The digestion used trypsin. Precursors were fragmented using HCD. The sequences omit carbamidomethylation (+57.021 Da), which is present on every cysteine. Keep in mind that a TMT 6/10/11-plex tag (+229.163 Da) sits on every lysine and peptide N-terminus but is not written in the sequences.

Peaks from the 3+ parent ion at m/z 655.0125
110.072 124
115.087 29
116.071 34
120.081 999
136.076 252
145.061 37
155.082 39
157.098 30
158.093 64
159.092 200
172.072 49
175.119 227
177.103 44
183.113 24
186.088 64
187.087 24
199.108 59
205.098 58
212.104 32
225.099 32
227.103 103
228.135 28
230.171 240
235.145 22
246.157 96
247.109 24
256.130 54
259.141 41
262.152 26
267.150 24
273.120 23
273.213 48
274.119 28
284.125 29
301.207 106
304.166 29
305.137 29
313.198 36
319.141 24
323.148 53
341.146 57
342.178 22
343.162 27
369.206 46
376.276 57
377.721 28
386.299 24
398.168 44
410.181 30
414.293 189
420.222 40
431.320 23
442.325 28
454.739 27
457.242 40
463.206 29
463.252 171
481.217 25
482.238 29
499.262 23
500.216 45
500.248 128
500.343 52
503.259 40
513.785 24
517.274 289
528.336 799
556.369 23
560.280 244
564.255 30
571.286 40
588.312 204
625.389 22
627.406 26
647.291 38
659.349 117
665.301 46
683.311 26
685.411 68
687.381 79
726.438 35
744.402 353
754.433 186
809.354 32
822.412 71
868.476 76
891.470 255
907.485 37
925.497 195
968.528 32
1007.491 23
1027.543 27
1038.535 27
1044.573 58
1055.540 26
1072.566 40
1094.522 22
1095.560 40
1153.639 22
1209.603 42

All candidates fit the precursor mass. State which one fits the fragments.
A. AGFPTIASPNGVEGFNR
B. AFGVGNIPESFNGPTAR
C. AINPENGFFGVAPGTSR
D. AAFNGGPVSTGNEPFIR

(C)

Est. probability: 0.99
Explained peaks: 120.081 is immonium F; 528.336 is b3; 744.402 is y8; 517.274 is y5; 891.470 is y9; 230.171 is intact tag; 175.119 is y1; 588.312 is y6; 925.497 is b7; 414.293 is b2; 754.433 is b5; 500.248 is y5-NH3; 301.207 is b1; 227.103 is int. PE; 687.381 is y7; 868.476 is b6; 158.093 is y1-NH3; 199.108 is int. PE-CO; 205.098 is int. GF; 1044.573 is a8; 341.146 is int. NPE; 256.130 is int. PGT; 500.343 is a3; 172.072 is int. NG; 273.213 is a1; 177.103 is int. GF-CO; 398.168 is int. PENG; 1209.603 is y12; 259.141 is y5^2+; 1095.560 is y11; 571.286 is y6-NH3; 1072.566 is b8; 420.222 is y4; 155.082 is int. PG; 907.485 is b7-H2O; 726.438 is a5; 212.104 is int. NP; 157.098 is int. GV; 304.166 is int. FGV; 228.135 is int. IN; 1038.535 is y10; 343.162 is int. PGTS; 1055.540 is b8-NH3; 262.152 is y2; 386.299 is a2; 319.141 is int. NGF; 499.262 is y5-H2O; 625.389 is b4